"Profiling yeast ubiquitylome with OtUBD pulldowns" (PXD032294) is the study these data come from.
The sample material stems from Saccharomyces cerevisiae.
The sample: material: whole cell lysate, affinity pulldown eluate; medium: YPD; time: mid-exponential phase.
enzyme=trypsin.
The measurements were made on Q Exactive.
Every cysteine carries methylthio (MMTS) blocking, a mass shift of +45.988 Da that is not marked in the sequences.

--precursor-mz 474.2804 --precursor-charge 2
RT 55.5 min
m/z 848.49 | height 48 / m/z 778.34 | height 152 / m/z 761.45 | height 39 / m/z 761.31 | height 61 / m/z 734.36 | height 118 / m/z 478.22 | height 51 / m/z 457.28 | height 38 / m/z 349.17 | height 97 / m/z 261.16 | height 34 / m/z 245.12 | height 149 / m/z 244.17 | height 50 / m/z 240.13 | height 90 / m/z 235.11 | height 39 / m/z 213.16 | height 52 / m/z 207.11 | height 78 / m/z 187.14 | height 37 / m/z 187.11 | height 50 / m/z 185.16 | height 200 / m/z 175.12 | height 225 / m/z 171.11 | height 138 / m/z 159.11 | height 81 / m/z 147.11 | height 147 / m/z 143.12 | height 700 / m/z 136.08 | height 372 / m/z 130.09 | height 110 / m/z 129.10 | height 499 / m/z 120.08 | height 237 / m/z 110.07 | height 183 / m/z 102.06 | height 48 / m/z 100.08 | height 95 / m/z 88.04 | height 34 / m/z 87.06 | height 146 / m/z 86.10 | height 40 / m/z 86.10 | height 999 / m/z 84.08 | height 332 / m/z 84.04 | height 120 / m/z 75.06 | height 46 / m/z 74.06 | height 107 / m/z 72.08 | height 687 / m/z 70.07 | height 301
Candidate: VSFLEKPK
Posterior probability: 0.95
Modifications: none
Monoisotopic mass: 946.5488 Da
Precursor error: -2.7 ppm
Bond coverage: 4 of 7
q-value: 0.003
Source protein: Nucleoporin POM152 (POM152, P39685)
Neutral mass: 946.546 Da
Explained peaks:
* 86.10 = immonium L/I
* 72.08 = immonium V
* 129.10 = y1-18
* 84.08 = immonium K-17
* 70.07 = immonium P
* 120.08 = immonium F
* 147.11 = y1
* 84.04 = immonium E-18
* 130.09 = y1-17
* 159.11 = a2
* 187.11 = b2
* 244.17 = y2
* 848.49 = y7
* 102.06 = immonium E
* 761.45 = y6